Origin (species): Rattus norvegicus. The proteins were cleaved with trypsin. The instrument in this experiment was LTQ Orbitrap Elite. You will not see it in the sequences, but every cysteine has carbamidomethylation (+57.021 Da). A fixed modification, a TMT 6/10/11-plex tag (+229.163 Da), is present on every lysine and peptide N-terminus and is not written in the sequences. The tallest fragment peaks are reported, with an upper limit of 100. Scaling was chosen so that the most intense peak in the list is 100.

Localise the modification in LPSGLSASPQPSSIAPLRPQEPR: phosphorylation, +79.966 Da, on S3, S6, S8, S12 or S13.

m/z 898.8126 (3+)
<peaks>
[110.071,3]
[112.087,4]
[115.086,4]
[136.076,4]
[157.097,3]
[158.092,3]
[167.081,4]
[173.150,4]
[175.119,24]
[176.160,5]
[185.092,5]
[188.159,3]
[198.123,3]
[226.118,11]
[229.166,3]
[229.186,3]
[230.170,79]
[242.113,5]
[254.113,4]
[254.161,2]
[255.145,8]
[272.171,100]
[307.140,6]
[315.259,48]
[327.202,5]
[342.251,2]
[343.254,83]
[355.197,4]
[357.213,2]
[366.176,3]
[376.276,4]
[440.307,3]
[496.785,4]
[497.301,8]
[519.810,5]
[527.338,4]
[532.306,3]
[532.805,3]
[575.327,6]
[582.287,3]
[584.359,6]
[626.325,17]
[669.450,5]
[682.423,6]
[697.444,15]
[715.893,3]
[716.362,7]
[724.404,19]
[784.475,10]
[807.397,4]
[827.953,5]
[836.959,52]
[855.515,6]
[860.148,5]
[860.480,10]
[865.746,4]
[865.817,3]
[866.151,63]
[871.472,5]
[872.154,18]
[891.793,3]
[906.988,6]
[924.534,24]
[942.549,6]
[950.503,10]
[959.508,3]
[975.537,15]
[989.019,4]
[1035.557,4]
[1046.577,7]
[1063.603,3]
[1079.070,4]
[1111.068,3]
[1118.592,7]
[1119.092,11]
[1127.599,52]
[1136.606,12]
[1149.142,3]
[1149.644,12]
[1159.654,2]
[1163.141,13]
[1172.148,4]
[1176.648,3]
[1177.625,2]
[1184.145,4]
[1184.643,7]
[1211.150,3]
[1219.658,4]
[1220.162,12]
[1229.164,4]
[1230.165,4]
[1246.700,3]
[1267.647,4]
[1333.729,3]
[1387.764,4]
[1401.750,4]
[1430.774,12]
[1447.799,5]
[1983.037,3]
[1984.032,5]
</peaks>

Position of the modification: S8. Written out: LPSGLSAS(+79.97)PQPSSIAPLRPQEPR. Compatible with b6 at 784.475 and b7 at 855.515: S8. Not compatible: S6. The ions y13^2 at 724.404, y15^2 at 836.959 and y13 at 1447.799 fit S8 and not S12. The signal assigned to b4 at 584.359, b5 at 697.444 and b6 at 784.475 is compatible with S8 and not with S3.

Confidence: 99%
Peak assignments:
- 272.171: y2
- 343.254: b1
- 230.170: whole tag
- 866.151: p-H3PO4^3
- 836.959: y15^2
- 1127.599: y22-H3PO4^2
- 315.259: a1
- 924.534: b8-H3PO4
- 175.119: y1
- 724.404: y13^2
- 626.325: y5
- 975.537: y8-NH3
- 697.444: b5
- 1163.141: b21-H3PO4^2
- 1149.644: b10-H3PO4
- 1430.774: y13-NH3
- 226.118: PQ internal
- 950.503: y18-H3PO4^2
- 784.475: b6
- 255.145: y2-NH3
- 1046.577: y9-NH3
- 906.988: y17-H3PO4^2
- 584.359: b4
- 855.515: b7
- 242.113: PSG internal
- 669.450: a5
- 871.472: y16-H3PO4^2
- 1447.799: y13
- 827.953: y15-H2O^2
- 185.092: PS internal
- 496.785: y8^2
- 1079.070: y21-H3PO4^2
- 112.087: immonium R-NH3
- 1035.557: y20-H3PO4^2
- 527.338: b3
- 355.197: PSGL internal
- 167.081: PS-H2O internal
- 1333.729: b12-H3PO4
- 715.893: y13-NH3^2
- 158.092: y1-NH3
- 1246.700: b11-H3PO4
- 440.307: b2
- 157.097: PS-CO internal
- 198.123: PQ-CO internal
- 1063.603: y9
- 532.805: y9^2 iso1
- 532.306: y9^2
- 1159.654: y10-NH3
- 254.161: y2-H2O